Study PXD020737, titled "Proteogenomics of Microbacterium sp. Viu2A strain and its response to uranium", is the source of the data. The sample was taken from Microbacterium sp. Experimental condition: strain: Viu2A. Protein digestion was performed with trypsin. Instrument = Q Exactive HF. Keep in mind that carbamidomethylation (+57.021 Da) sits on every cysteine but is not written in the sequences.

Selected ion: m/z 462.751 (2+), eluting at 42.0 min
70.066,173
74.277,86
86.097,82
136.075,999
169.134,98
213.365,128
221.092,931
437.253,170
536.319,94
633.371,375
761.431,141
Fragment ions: {"437.253": "y3", "536.319": "y4", "633.371": "y5", "761.431": "y7", "221.092": "b2", "70.066": "immonium P", "136.075": "immonium Y"}
Rank 1: YGAPVYVR 0.99
Modified residues: none; Formula: C44H65N11O11; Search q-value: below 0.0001